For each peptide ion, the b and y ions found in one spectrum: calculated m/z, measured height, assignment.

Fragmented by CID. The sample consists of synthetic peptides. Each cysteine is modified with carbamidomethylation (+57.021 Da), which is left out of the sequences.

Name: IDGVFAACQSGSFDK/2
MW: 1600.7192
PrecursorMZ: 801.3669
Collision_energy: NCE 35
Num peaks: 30
262.140 3 y2+
286.140 6 b3+
385.208 8 b4+
409.208 6 y3+
496.240 11 y4+
500.214 2 y9++
532.277 9 b5+
535.732 2 y10++
553.262 21 y5+
603.314 11 b6+
609.266 14 y11++
640.294 22 y6+
658.801 2 y12++
674.351 12 b7+
687.311 14 y13++
744.825 7 y14++
768.352 24 y7+
834.381 7 b8+
928.383 60 y8+
962.440 12 b9+
999.420 82 y9+
1049.472 9 b10+
1070.457 73 y10+
1106.494 6 b11+
1193.526 4 b12+
1217.526 100 y11+
1316.594 2 y12+
1340.594 5 b13+
1373.615 3 y13+
1455.621 9 b14+

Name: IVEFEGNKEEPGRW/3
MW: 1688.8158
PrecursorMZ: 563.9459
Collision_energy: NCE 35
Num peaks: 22
213.160 6 b2+
258.140 9 y4++
342.202 2 b3+
418.220 2 y3+
451.230 2 y7++
459.240 2 b8++
489.271 2 b4+
508.251 2 y8++
515.273 38 y4+
523.761 11 b9++
536.762 7 y9++
588.283 15 b10++
601.283 4 y10++
618.313 2 b5+
636.809 1 b11++
644.315 7 y5+
675.335 20 b6+
739.339 100 y12++
773.358 5 y6+
789.378 11 b7+
1046.515 1 b9+
1175.558 2 b10+

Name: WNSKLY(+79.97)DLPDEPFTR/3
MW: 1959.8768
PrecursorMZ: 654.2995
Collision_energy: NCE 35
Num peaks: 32
260.648 3 y4++
276.167 2 y2+
301.130 2 b2+
382.682 2 y6++
388.162 1 b3+
423.235 4 y3+
431.209 100 y7++
436.689 2 b6++
487.751 8 y8++
494.202 8 b7++
516.257 4 b4+
520.288 32 y4+
545.264 3 y9++
550.744 36 b8++
599.271 9 b9++
629.341 9 b5+
649.330 2 y5+
666.779 1 y10++
721.305 15 b11++
723.321 2 y11++
764.357 17 y6+
769.832 2 b12++
830.885 6 y13++
843.366 4 b13++
861.410 51 y7+
872.370 3 b6+
887.906 6 y14++
893.890 4 b14++
987.397 7 b7+
1089.521 1 y9+
1100.481 41 b8+
1441.604 1 b11+

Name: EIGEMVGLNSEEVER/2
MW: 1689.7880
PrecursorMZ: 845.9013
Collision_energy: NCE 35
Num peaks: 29
304.162 2 y2+
403.230 5 y3+
429.198 3 b4+
431.699 1 y7++
532.273 7 y4+
560.238 4 b5+
566.286 1 y10++
631.806 7 y11++
659.307 14 b6+
661.315 5 y5+
696.327 5 y12++
716.328 7 b7+
724.838 8 y13++
748.347 15 y6+
781.380 2 y14++
829.412 10 b8+
862.390 38 y7+
943.455 3 b9+
975.474 12 y8+
1030.487 2 b10+
1032.496 100 y9+
1131.564 29 y10+
1159.530 2 b11+
1262.604 14 y11+
1288.573 3 b12+
1387.641 2 b13+
1391.647 2 y12+
1448.669 4 y13+
1516.684 3 b14+

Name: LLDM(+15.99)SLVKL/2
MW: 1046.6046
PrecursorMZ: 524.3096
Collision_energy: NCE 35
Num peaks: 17
227.175 16 b2+
260.197 35 y2+
342.202 11 b3+
359.265 16 y3+
411.225 12 y7++
458.762 64 b8++
467.768 27 y8++
472.349 6 y4+
489.238 6 b4+
559.381 7 y5+
576.270 3 b5+
689.354 20 b6+
706.417 7 y6+
788.422 91 b7+
821.444 100 y7+
916.517 24 b8+
934.528 28 y8+

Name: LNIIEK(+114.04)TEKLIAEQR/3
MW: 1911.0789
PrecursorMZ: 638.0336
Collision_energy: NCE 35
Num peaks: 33
228.134 33 b2+
303.178 10 y2+
308.674 3 y5++
341.218 26 b3+
365.216 5 y6++
413.245 4 b6++
429.264 11 y7++
432.220 17 y3+
454.302 11 b4+
463.769 3 b7++
493.785 8 y8++
503.257 85 y4+
528.290 6 b8++
544.309 12 y9++
583.345 15 b5+
592.338 32 b9++
616.341 76 y5+
648.880 28 b10++
665.378 28 y10++
705.422 66 b11++
729.425 73 y6+
740.940 19 b12++
786.441 100 y12++
805.462 6 b13++
825.483 13 b6+
842.983 79 y13++
857.520 3 y7+
869.491 6 b14++
900.005 35 y14++
926.531 9 b7+
1055.573 10 b8+
1087.611 1 y9+
1183.668 3 b9+

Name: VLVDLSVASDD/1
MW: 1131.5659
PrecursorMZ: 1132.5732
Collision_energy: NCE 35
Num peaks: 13
407.141 3 y4+
427.255 7 b4+
506.209 5 y5+
540.339 10 b5+
593.241 22 y6+
627.371 43 b6+
706.325 12 y7+
726.440 69 b7+
797.477 81 b8+
821.352 17 y8+
884.509 29 b9+
920.421 18 y9+
999.536 100 b10+

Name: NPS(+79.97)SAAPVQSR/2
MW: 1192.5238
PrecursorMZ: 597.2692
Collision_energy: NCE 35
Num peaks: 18
212.103 4 b2+
262.151 4 y2+
329.188 1 y6++
379.101 3 b3+
390.210 8 y3+
466.133 4 b4+
489.278 2 y4+
491.721 12 y9++
537.170 15 b5+
540.248 59 y10++
586.331 100 y5+
608.208 24 b6+
657.368 48 y6+
728.405 18 y7+
804.329 2 b8+
815.437 24 y8+
932.387 2 b9+
982.435 7 y9+

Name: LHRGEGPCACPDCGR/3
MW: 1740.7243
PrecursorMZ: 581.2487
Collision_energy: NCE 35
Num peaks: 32
232.140 2 y2+
251.150 9 b2+
302.629 9 y5++
374.198 5 b7++
382.644 9 y6++
392.171 16 y3+
407.251 2 b3+
454.214 19 b8++
464.273 1 b4+
489.732 35 b9++
498.178 11 y8++
507.198 5 y4+
546.705 10 y9++
569.748 100 b10++
575.215 29 y10++
593.315 7 b5+
604.251 81 y5+
618.274 1 b11++
650.337 6 b6+
668.247 2 y12++
675.788 10 b12++
746.298 41 y13++
747.390 7 b7+
755.803 3 b13++
764.281 22 y6+
784.314 2 b14++
814.827 3 y14++
835.319 13 y7+
907.420 1 b8+
978.457 7 b9+
995.349 1 y8+
1138.488 2 b10+

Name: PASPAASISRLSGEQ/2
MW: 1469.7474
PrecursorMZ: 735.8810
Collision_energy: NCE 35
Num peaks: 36
256.129 26 b3+
276.119 4 y2+
333.140 10 y3+
353.182 3 b4+
420.173 15 y4+
424.219 8 b5+
469.756 2 b10++
488.757 2 y9++
495.256 16 b6+
524.275 3 y10++
526.298 9 b11++
533.257 18 y5+
559.794 2 y11++
569.814 17 b12++
582.288 8 b7+
598.325 3 b13++
608.320 45 y12++
651.836 27 y13++
662.846 79 b14++
687.355 4 y14++
689.358 27 y6+
695.372 11 b8+
776.390 64 y7+
782.404 19 b9+
889.474 35 y8+
938.505 27 b10+
976.506 76 y9+
1047.543 58 y10+
1051.589 41 b11+
1118.580 14 y11+
1138.621 35 b12+
1195.643 15 b13+
1215.633 100 y12+
1302.665 31 y13+
1324.686 24 b14+
1373.702 3 y14+